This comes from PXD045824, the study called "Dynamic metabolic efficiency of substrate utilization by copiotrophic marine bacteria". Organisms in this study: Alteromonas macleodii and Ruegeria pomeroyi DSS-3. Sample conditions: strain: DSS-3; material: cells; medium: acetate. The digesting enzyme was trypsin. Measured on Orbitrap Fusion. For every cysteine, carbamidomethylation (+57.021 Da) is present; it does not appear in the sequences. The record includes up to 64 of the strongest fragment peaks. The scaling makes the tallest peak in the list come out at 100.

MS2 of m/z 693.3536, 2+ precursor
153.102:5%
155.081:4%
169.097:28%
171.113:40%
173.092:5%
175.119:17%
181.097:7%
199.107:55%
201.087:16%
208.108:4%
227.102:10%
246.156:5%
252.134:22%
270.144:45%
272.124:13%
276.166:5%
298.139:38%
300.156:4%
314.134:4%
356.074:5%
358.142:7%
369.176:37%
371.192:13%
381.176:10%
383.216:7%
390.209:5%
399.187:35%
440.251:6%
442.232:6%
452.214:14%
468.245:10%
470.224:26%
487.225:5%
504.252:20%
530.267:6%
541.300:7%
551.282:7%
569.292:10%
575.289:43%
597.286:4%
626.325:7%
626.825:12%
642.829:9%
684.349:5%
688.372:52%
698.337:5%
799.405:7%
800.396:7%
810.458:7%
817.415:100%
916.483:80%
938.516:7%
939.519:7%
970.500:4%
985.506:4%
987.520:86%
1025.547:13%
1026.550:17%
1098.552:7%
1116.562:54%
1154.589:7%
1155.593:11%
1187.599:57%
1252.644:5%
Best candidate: TPAEAVELANNTR
Estimated confidence: 99%
Modified residues: none | Molecular formula: C57H96N18O22 | Matched intensity: 86% | Backbone bonds with an ion: 12 of 12 | Source protein: Aldehyde dehydrogenase family protein (SPO3368, Q5LN44) | Location: 405-417 | Observed mass: 1384.693 Da
Interpreted peaks:
y1: 175.119
y2: 276.166
y3: 390.209
y4: 504.252
y5: 575.289
y6: 688.372
y7: 817.415
y8: 916.483
y9: 987.520
y10: 1116.562
y11: 1187.599
y12^2: 642.829
b2: 199.107
b3: 270.144
b4: 399.187
b5: 470.224
b6: 569.292
b7: 698.337
y4-NH3: 487.225
y7-H2O: 799.405
y7-NH3: 800.396
y9-NH3: 970.500
y10-H2O: 1098.552
b2-H2O: 181.097
b3-H2O: 252.134
b4-H2O: 381.176
b5-H2O: 452.214
b6-H2O: 551.282
a2: 171.113
a4: 371.192
a5: 442.232
a6: 541.300
parent-H2O^2: 684.349
int PA: 169.097
int AE-CO: 173.092
int AE: 201.087
int AEA: 272.124
int PAE: 298.139
int EAV: 300.156
int PAEA: 369.176
int PAEAV: 468.245
int PAEAVE: 597.286